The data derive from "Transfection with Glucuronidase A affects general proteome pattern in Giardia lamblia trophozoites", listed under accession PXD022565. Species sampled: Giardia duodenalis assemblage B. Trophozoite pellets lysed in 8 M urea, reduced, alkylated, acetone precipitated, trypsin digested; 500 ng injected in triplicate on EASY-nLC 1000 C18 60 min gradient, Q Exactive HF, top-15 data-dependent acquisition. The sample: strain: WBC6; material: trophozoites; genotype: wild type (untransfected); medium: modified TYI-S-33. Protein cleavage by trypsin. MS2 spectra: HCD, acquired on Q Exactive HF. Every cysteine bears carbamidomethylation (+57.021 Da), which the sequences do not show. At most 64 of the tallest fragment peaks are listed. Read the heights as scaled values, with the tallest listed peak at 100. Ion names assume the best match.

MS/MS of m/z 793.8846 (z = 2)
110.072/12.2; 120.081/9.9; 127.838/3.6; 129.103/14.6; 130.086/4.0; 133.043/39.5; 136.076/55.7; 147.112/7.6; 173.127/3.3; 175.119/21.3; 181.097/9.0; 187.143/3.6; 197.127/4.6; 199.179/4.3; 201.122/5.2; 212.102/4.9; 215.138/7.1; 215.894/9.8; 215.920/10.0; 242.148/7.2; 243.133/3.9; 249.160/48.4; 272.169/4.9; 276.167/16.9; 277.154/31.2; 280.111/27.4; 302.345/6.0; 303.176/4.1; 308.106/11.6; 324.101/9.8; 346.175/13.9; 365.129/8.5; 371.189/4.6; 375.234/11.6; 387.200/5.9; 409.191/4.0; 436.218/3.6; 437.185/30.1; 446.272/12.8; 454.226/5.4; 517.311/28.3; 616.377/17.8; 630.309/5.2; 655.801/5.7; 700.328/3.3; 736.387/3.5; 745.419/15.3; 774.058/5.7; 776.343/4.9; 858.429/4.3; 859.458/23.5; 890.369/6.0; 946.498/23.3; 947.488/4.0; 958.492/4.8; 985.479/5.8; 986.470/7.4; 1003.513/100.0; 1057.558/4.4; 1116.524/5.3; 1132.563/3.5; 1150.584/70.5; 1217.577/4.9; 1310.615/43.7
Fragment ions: 175.119 y1+ +R, 276.167 y2+ +T, 375.234 y3+ +V, 446.272 y4+ +A, 517.311 y5+ +A, 616.377 y6+ +V, 745.419 y7+ +E, 859.458 y8+ +N, 946.498 y9+ +S, 1003.513 y10+ +G, 1150.584 y11+ +F, 1310.615 y12+ +C, 655.801 y12++, 277.154 b2+ +IY, 437.185 b3+ +C, 1132.563 y11-H2O+, 249.160 a2+, 409.191 a3+, 173.127 int VT-CO, 201.122 int VT, 242.148 int VAA, 280.111 int CF-CO, 308.106 int CF, 324.101 int YC, 365.129 int CFG, 120.081 F immonium, 133.043 C(cam) immonium, 136.076 Y immonium
Peptide: IYCFGSNEVAAVTR [99%]
PTMs: only the fixed ones
Elemental formula: C69H107N19O22S
Calculated mass: 1585.7559 Da
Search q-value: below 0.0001
Order not shown by the fragments: I1-Y2